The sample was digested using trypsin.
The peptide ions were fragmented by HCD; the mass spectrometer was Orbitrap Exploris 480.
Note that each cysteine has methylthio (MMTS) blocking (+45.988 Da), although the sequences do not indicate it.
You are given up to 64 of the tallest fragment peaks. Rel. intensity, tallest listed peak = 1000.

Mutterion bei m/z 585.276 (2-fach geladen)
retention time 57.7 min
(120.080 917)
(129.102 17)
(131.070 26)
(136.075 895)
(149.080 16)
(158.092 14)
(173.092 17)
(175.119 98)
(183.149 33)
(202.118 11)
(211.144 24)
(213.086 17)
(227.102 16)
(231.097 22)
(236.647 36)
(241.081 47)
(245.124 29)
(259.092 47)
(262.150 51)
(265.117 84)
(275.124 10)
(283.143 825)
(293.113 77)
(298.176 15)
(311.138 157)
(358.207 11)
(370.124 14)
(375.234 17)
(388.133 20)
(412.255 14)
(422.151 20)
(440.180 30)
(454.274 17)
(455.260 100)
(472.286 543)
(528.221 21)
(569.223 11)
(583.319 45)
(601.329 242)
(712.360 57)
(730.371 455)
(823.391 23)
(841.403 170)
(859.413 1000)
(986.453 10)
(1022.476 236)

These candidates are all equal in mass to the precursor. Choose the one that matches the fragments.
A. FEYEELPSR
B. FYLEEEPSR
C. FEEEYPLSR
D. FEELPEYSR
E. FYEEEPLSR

E, FYEEEPLSR.

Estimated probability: 0.99
Peak annotations:
- imm. F, 120.08
- imm. Y, 136.08
- y1-17, 158.09
- y1, 175.12
- internal PL-28, 183.15
- internal PL, 211.14
- internal EP, 227.10
- internal EE-28, 231.10
- y4^2, 236.65
- internal EE-18, 241.08
- y2-17, 245.12
- internal EE, 259.09
- y2, 262.15
- internal YE-28, 265.12
- a2, 283.14
- internal YE, 293.11
- internal PLS, 298.18
- b2, 311.14
- y3-17, 358.21
- internal EEE-18, 370.12
- y3, 375.23
- internal EEE, 388.13
- internal YEE, 422.15
- b3, 440.18
- y4-18, 454.27
- y4-17, 455.26
- y4, 472.29
- b4, 569.22
- y5-18, 583.32
- y5, 601.33
- y6-18, 712.36
- y6, 730.37
- y7-18, 841.40
- y7, 859.41
- y8, 1022.48